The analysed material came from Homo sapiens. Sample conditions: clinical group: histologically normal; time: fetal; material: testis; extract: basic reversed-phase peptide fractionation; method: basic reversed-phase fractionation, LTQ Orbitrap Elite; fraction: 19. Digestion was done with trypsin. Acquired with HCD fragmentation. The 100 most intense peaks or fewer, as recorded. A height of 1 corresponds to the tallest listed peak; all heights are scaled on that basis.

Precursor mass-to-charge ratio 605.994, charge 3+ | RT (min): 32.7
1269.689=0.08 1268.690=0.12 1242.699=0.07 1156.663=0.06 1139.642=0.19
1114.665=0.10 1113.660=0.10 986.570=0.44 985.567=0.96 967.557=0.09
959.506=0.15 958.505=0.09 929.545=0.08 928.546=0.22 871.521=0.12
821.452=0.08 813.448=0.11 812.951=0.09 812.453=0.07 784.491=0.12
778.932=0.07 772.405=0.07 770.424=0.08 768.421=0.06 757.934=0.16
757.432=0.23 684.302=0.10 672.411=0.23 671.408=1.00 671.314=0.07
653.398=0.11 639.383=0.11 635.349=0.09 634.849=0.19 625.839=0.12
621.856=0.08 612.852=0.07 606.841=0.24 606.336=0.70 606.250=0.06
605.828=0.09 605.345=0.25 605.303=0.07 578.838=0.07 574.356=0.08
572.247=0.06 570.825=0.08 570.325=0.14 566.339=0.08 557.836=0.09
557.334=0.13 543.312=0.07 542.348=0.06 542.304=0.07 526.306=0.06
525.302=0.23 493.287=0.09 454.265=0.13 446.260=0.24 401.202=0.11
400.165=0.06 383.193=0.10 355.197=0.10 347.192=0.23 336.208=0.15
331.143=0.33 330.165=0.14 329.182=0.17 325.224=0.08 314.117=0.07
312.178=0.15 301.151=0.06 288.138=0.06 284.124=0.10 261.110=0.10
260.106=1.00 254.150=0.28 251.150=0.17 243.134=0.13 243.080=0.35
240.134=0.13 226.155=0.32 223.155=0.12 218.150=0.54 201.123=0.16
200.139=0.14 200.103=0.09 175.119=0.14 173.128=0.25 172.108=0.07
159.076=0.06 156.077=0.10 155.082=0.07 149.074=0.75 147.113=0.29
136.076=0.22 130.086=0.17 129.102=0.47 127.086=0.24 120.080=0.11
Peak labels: 147.113 is y1; 218.150 is y2; 347.192 is y3; 446.260 is y4; 574.356 is y5; 671.408 is y6; 336.208 is y6^2+; 784.491 is y7; 871.521 is y8; 928.546 is y9; 985.567 is y10; 493.287 is y10^2+; 1156.663 is y11; 578.838 is y11^2+; 778.932 is y15^2+; 260.106 is b2; 331.143 is b3; 129.102 is y1-18; 130.086 is y1-17; 200.139 is y2-18; 201.123 is y2-17; 329.182 is y3-18; 330.165 is y3-17; 557.334 is y5-17; 653.398 is y6-18; 967.557 is y10-18; 1139.642 is y11-17; 570.325 is y11-17^2+; 1268.690 is y12-17; 634.849 is y12-17^2+; 770.424 is y15-17^2+; 243.080 is b2-17; 314.117 is b3-17; 400.165 is b4-18; 159.076 is internal AS; 172.108 is internal QA-28; 200.103 is internal QA; 226.155 is internal PK; 243.134 is internal IE; 301.151 is internal EK[+43.0058]; 325.224 is internal PKV; 355.197 is internal GSLP; 401.202 is internal ASIE; 454.265 is internal PKVE; 525.302 is internal PKVEA; 261.110 is b2 M+1; 526.306 is internal PKVEA M+1; 570.825 is y11-17^2+ M+1; 635.349 is y12-17^2+ M+1; 672.411 is y6 M+1; 929.545 is y9 M+1; 986.570 is y10 M+1; 1269.689 is y12-17 M+1
ID: MQASIEK[+43.0058]GGSLPKVEAK, probability 55%; or [+43.0058]-MQASIEKGGSLPKVEAK, probability 40%
From protein: Nucleophosmin (NPM1, P06748)